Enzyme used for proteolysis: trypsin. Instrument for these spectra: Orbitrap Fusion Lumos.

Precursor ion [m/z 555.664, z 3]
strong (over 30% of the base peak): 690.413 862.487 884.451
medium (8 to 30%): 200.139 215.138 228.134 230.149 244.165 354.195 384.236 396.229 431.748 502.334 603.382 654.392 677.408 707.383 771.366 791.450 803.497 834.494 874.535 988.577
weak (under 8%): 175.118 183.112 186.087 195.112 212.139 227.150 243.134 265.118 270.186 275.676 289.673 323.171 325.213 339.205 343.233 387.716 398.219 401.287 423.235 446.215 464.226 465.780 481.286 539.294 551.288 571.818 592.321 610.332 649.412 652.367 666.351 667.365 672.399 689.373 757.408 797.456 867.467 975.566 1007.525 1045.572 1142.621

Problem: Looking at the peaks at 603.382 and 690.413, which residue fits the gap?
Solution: The difference is 87.031, which corresponds to serine (S), residue mass 87.032.

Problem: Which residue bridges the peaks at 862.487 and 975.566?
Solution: The distance between the peaks is 113.079, which fits the residue mass of leucine or isoleucine (L/I), 113.084.

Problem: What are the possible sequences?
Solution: LRNPPVNAISTTLLR 0.99

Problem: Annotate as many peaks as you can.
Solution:
175.118 → y1
401.287 → y3
502.334 → y4
603.382 → y5
690.413 → y6
803.497 → y7
874.535 → y8
988.577 → y9
384.236 → b3
481.286 → b4
289.673 → b5^2
677.408 → b6
339.205 → b6^2
791.450 → b7
396.229 → b7^2
862.487 → b8
431.748 → b8^2
975.566 → b9
672.399 → y6-18
387.716 → b7-17^2
423.235 → b8-17^2
1045.572 → b10-17
649.412 → a6
834.494 → a8
186.087 → int NA
195.112 → int PP
215.138 → int TL

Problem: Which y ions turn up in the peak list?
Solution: y1, y3, y4, y5, y6, y7, y8 and y9.

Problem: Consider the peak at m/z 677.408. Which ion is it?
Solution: The signal at m/z 677.408 is annotated b6: the first 6 residues (LRNPPV), charge 1+.